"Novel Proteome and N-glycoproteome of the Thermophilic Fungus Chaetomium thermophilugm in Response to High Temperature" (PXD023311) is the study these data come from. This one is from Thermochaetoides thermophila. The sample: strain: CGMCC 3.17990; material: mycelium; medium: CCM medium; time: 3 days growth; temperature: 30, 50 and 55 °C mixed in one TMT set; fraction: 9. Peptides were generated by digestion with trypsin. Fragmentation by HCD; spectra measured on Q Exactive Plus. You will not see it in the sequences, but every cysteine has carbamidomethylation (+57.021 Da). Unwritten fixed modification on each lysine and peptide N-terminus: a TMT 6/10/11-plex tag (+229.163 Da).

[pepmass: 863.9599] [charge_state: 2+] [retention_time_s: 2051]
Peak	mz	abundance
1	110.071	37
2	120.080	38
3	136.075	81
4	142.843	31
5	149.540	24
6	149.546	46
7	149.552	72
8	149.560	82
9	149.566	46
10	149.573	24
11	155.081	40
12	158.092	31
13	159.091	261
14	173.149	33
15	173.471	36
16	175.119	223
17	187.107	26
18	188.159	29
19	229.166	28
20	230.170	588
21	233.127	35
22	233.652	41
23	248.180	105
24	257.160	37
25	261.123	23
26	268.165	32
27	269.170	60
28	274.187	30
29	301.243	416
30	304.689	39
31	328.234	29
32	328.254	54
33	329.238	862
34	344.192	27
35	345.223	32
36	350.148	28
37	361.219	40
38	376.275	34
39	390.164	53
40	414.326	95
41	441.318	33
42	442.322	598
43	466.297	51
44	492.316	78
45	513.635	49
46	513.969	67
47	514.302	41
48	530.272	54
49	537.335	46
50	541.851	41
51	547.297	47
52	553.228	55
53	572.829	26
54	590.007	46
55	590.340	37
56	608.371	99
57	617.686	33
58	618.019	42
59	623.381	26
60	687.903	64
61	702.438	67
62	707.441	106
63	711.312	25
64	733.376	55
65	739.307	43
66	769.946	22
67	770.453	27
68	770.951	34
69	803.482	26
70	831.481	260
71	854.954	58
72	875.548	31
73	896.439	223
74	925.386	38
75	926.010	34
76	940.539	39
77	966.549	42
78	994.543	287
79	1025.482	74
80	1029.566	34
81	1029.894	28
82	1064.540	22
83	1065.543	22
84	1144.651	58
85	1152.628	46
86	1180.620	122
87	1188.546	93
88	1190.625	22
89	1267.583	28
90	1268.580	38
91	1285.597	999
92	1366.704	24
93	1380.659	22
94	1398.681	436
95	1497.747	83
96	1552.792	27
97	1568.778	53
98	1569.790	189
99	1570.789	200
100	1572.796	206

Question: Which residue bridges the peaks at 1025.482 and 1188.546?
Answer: They sit 163.064 apart, and that matches tyrosine (Y) (residue mass 163.063).

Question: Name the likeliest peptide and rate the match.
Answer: VLPYEYWWSVR
Estimated probability: 99%

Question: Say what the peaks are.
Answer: y(1) +R = 175.119; y(2) +V = 274.187; y(3) +S = 361.219; y(4) +W = 547.297; y(5) +W = 733.376; y(6) +Y = 896.439; y(7) +E = 1025.482; y(8) +Y = 1188.546; y(9) +P = 1285.597; y(10) +L = 1398.681; b(1) +V = 329.238; b(2) +L = 442.322; b(4) +PY = 702.438; b(5) +E = 831.481; b(6) +Y = 994.543; b(7) +W = 1180.620; b(8) +W = 1366.704; b(10) +SV = 1552.792; y(1)-NH3 = 158.092; y(2)-NH3 = 257.160; y(3)-NH3 = 344.192; y(4)-NH3 = 530.272; y(9)-H2O = 1267.583; y(9)-NH3 = 1268.580; y(10)-H2O = 1380.659; a(1) = 301.243; a(2) = 414.326; a(5) = 803.482; a(6) = 966.549; a(7) = 1152.628; precursor-H2O++ = 854.954; int(SV) = 187.107; int(PY-CO) = 233.127; int(PY) = 261.123; int(YW) = 350.148; int(PYE) = 390.164; int(PYEY) = 553.228; int(PYEYW) = 739.307; int(PYEYWW) = 925.386; immonium Y = 136.075; immonium W = 159.091; tag ion = 230.170

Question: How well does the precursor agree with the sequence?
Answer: Calculated m/z: 863.9614; error: -1.7 ppm.